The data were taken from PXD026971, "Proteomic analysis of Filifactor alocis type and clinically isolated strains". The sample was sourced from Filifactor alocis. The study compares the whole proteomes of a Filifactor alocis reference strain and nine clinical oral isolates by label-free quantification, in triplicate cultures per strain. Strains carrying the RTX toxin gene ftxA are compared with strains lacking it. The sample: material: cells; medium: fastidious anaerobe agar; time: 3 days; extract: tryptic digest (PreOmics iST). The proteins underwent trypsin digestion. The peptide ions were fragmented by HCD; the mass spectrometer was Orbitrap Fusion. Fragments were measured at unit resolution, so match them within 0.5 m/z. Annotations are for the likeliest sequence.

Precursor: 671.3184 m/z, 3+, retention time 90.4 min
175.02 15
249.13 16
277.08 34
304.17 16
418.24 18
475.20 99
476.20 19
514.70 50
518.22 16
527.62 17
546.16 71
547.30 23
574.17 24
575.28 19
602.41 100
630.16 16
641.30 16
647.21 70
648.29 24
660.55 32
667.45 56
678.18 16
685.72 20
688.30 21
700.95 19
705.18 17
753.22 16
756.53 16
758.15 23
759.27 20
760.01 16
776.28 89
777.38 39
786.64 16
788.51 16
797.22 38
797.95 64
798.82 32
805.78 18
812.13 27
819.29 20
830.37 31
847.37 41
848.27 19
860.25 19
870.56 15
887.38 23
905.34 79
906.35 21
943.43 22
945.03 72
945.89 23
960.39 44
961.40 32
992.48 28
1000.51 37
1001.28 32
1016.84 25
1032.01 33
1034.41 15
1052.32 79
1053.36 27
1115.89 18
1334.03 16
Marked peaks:
| m/z | ion |
|---|---|
| 175.02 | y1 +R |
| 304.17 | y2 +E |
| 418.24 | y3 +N |
| 475.20 | y4 +G |
| 546.16 | y5 +A |
| 647.21 | y6 +T |
| 905.34 | y8 +EE |
| 1052.32 | y9 +F |
| 705.18 | b6 |
| 847.37 | b8 +AA |
| 960.39 | b9 +I |
| 797.95 | b15 2+ |
| 630.16 | y6-NH3 |
| 887.38 | y8-H2O |
| 1034.41 | y9-H2O |
| 688.30 | b6-NH3 |
| 943.43 | b9-NH3 |
| 819.29 | a8 |
| 574.17 | b5-H2O or y10-H2O 2+ |
| 776.28 | y7 or b7 |
| 476.20 | y4 isotope |
| 547.30 | y5 isotope |
| 648.29 | y6 isotope |
| 848.27 | b8 isotope |
| 906.35 | y8 isotope |
| 961.40 | b9 isotope |
| 1053.36 | y9 isotope |
Sequence: EGYNQIAAIFEETAGNER, confident, 99%
Modifications: none; Calculated monoisotopic mass: 2010.9283 Da; Precursor mass error: +2.5 ppm; Measured neutral mass: 2010.933 Da; Order not fixed by the main ion series: E1-I6